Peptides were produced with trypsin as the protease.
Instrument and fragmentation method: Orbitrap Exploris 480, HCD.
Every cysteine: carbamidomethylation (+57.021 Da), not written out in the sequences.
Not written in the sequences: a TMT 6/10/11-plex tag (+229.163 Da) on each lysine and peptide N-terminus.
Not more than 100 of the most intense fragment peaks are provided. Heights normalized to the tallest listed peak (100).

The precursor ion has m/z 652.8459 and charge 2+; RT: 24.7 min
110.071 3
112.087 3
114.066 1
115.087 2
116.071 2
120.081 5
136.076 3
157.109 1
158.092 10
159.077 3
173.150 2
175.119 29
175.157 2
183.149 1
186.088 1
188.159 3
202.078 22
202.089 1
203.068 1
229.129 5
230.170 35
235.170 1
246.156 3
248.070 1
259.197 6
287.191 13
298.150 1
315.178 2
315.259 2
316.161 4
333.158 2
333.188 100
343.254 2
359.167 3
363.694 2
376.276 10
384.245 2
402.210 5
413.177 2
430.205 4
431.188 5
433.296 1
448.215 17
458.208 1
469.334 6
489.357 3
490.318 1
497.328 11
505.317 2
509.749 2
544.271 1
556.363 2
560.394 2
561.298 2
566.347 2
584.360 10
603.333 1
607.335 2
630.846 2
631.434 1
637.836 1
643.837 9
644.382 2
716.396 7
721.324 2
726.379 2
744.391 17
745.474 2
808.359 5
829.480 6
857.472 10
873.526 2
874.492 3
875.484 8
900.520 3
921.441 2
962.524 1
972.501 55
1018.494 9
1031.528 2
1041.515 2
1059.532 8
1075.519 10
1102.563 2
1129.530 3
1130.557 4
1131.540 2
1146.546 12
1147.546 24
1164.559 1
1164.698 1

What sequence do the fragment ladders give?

The precursor at m/z 652.8459, charge 2+, has a neutral mass of 1303.677 Da.

From the C-terminus, the y series, with water plus one proton (19.018) as its origin:
y1 175.119: +156.101 = R
y2 246.156: +71.037 = A
y3 333.188: +87.032 = S
y4 448.215: +115.027 = a gap consistent with D
y5 561.298: +113.083 = L/I
y6 721.324: +160.026 = C(+57.02)
y7 808.359: +87.035 = S
y8 921.441: +113.082 = L/I
y9 1018.494: +97.053 = P
Subtracting the last y ion from MH+: 286.19 = G with the terminal +229.16

Start at 1.007 (a proton) and follow the b series from the N-terminus:
b1 287.191: +286.184 = G with the terminal +229.16
b2 384.245: +97.054 = P
b3 497.328: +113.083 = L/I
b4 584.360: +87.032 = S
b5 744.391: +160.031 = C(+57.02)
b6 857.472: +113.081 = L/I
b7 972.501: +115.029 = a gap consistent with D
b8 1059.532: +87.031 = S
Delta mass, final b ion to full peptide (MH+ minus water): 227.14 = a gap consistent with A + R, or L/I + N, or Q + V

These steps get as far as GPLSCL[115.029]SAR, leaving the gaps open. L is written for L/I.

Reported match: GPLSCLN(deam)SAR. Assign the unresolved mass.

115.029 Da is N(deam), whose residues add up to 115.027.
Total: 1303.676 Da calculated, 1303.677 Da from the precursor.

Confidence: 0.99
What each peak is: imm(R-NH3) (112.09), y1-H2O (157.11), y1-NH3 (158.09), SA internal (159.08), y1 (175.12), N(deam)S internal (203.07), y2-NH3 (229.13), cleaved tag (230.17), y2 (246.16), SC internal (248.07), a1 (259.20), b1 (287.19), y3-H2O (315.18), y3-NH3 (316.16), y3 (333.19), b2 (384.25), y4-H2O (430.21), y4-NH3 (431.19), y4 (448.22), PLSC internal (458.21), a3 (469.33), b3 (497.33), y9(2+) (509.75), y5-NH3 (544.27), a4 (556.36), y5 (561.30), b4-H2O (566.35), b4 (584.36), p-H2O(2+) (643.84), a5 (716.40), y6 (721.32), b5-H2O (726.38), b5 (744.39), y7 (808.36), a6 (829.48), b6 (857.47), y8 (921.44), b7 (972.50), y9 (1018.49), b8-H2O (1041.52), b8 (1059.53)